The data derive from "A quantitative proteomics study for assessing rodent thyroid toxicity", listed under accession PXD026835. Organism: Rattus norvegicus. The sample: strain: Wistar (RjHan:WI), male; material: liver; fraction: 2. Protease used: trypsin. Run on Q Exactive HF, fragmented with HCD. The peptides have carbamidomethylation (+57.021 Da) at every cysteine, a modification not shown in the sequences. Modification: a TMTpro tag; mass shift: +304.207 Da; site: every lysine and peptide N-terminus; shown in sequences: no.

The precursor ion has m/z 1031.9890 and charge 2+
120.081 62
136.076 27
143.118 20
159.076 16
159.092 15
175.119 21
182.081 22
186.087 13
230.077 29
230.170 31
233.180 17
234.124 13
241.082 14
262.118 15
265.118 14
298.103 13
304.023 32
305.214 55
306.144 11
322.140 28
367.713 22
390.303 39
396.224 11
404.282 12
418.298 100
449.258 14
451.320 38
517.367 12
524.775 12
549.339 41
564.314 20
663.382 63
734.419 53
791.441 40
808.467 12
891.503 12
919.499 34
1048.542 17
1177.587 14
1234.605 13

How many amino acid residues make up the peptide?
It contains 16 residues.

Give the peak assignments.
182.081 is y1, 418.298 is b1, 549.339 is b2, 663.382 is b3, 734.419 is b4, 791.441 is b5, 919.499 is b6, 1048.542 is b7, 1177.587 is b8, 1234.605 is b9, 265.118 is y2-H2O, 322.140 is y3-H2O, 390.303 is a1, 891.503 is a6, 159.076 is int(GT), 186.087 is int(NA), 230.077 is int(DN), 234.124 is int(NF-CO), 262.118 is int(NF), 306.144 is int(FGT), 120.081 is imm(F), 136.076 is imm(Y), 305.214 is cleaved tag

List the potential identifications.
IMNAGQEEGIDNFGTY
Certainty: 99%